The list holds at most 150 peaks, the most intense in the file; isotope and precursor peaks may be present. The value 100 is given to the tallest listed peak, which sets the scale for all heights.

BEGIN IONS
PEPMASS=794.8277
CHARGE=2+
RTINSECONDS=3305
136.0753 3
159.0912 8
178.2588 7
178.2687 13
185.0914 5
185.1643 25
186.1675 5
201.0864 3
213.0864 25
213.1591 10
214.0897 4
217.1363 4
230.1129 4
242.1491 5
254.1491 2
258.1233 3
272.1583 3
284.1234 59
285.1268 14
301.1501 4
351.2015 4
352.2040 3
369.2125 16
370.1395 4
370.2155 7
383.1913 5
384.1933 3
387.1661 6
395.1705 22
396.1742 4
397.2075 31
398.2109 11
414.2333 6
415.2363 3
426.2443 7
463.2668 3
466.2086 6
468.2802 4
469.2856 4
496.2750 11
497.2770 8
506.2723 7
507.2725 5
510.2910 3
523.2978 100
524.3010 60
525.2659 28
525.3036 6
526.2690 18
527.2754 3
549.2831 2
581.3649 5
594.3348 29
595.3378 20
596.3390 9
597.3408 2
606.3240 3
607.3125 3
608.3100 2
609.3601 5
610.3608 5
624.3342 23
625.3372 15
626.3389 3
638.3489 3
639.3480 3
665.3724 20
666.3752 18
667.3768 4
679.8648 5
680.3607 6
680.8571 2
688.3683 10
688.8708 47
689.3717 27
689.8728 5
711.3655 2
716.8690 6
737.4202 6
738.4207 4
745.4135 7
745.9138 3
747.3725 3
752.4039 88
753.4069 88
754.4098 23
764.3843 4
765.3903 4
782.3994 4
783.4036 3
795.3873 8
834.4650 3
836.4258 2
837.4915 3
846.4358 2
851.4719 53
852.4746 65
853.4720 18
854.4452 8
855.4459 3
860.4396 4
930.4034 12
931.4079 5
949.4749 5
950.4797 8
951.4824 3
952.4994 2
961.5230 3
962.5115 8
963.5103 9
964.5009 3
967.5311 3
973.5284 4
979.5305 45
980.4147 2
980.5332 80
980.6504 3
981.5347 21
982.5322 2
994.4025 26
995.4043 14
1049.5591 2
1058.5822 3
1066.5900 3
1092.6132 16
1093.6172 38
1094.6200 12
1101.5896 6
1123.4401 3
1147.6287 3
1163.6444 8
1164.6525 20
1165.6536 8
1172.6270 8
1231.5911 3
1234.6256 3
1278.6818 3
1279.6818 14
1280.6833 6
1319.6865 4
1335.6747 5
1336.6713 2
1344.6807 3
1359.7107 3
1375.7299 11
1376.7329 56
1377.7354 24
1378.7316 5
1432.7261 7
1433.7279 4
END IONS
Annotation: {"994.4025": "y(8)+", "1123.4401": "y(9)+ +E", "395.1705": "b(3)+ +(-17.03)-QPW", "466.2086": "b(4)+ +A", "930.4034": "y(8)-CH4SO+", "159.0912": "immonium W", "396.1742": "b(3)+ isotope", "931.4079": "y(8)-CH4SO+ isotope", "995.4043": "y(8)+ isotope"}
Suggested sequence: (-17.03)-QPWAEPEEM(+15.99)SEEK, 0.85
Calculated mass: 1587.6399 Da | Backbone bonds with an ion: 3 of 12 | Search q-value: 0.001 | Source protein: Vesicular glutamate transporter 1 (SLC17A7, A0A0A0MUK5) | Position in protein: 495-507 | Stretches of unproven order: Q1-W3, P6-K13
Likely co-fragmented peptide: VLPDALQVSAAPPGPR/2 at m/z 794.45, with b(2)+ 213.1591, y(4)+ 426.2443, b(5)+ 496.2750, y(5)+ 523.2978, y(6)+ 594.3348, b(6)+ 609.3601, y(7)+ 665.3724, b(7)+ 737.4202, y(8)+ 752.4039, y(9)+ 851.4719, y(10)+ 979.5305, y(11)+ 1092.6132, y(13)+ 1278.6818, y(14)+ 1375.7299

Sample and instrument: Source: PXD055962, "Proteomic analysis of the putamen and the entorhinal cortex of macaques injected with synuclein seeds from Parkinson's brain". Sample details: organism: Papio (baboon). The proteins were cleaved with trypsin. Acquired on Orbitrap Fusion Lumos with HCD.